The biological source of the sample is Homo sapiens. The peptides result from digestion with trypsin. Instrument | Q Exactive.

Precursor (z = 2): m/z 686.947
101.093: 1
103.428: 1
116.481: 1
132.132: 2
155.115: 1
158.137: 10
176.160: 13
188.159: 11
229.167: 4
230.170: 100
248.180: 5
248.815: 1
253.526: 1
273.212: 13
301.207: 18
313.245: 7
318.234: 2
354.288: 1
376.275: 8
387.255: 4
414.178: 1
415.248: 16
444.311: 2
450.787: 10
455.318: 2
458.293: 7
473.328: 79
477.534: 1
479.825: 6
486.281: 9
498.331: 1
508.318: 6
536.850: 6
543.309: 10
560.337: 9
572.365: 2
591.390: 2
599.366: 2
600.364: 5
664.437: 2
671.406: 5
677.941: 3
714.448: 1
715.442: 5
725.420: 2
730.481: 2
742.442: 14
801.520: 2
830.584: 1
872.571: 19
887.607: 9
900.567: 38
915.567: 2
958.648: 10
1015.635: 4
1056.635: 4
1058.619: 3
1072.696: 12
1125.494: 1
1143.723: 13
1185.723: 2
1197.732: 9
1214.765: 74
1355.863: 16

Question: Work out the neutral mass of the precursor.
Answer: Multiplying (m/z − 1.00728) by 2 gives a neutral mass of 1371.879 Da.

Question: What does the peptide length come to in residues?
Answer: Residues: 7.

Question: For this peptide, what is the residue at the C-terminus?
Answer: Lysine (K)

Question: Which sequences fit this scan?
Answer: [+229.1629]-ANAGK[+229.1629]PK[+229.1629], probability 99%

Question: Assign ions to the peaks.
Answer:
230.17	cleaved tag
273.21	a1
301.21	b1
376.28	y1
387.26	a2
415.25	b2
444.31	y4(2+)
450.79	b5(2+)
455.32	y2-H2O
458.29	a3
473.33	y2
479.83	y5(2+)
486.28	b3
536.85	y6(2+)
543.31	b4
600.36	internal-NAGK[+229.1629]
677.94	prec-H2O(2+)
830.58	y3
872.57	a5
887.61	y4
900.57	b5
958.65	y5
1072.70	y6

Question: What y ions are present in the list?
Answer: y1, y2, y3, y4, y5 and y6.

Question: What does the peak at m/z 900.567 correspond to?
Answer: m/z 900.567 is b5: the first 5 residues (ANAGK), charge 1+.

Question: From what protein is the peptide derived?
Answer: Angiotensinogen (AGT, P01019), residues 48 to 54.